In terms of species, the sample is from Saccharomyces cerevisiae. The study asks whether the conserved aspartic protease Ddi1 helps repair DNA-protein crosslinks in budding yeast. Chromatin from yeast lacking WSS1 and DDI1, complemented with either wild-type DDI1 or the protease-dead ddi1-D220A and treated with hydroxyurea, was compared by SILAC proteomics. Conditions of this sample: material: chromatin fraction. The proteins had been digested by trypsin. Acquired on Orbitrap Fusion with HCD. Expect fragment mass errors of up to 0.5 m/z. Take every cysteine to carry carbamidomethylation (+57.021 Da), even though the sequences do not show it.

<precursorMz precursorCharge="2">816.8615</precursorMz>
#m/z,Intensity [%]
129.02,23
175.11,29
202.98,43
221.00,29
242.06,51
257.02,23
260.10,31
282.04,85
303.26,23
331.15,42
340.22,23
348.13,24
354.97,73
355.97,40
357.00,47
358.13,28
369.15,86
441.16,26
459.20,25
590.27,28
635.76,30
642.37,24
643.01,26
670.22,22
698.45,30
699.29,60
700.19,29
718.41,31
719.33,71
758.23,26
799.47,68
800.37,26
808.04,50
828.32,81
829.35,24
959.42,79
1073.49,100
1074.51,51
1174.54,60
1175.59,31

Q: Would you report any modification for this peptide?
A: Yes, the peptide has a heavy SILAC label on R15.

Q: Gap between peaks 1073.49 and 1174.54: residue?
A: Subtraction gives 101.05, which matches the residue mass of threonine (T) (101.05).

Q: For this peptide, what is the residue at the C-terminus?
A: Arginine, R.

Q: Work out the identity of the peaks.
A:
m/z 282.04: y2 +PR(+10)
m/z 369.15: y3 +S
m/z 699.29: y6 +SNE
m/z 828.32: y7 +E
m/z 959.42: y8 +M
m/z 1073.49: y9 +N
m/z 1174.54: y10 +T
m/z 202.98: b2 +TT
m/z 260.10: b3 +G
m/z 331.15: b4 +A
m/z 459.20: b5 +Q
m/z 242.06: b3-H2O
m/z 441.16: b5-H2O
m/z 175.11: a2
m/z 303.26: a4
m/z 808.04: prec-H2O(2+)
m/z 700.19: y6 13C
m/z 829.35: y7 13C
m/z 1074.51: y9 13C
m/z 1175.59: y10 13C

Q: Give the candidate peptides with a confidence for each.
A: TTGAQTNMESNESPR(+10)
How sure: high, 99%

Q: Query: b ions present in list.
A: b2, b3, b4 and b5.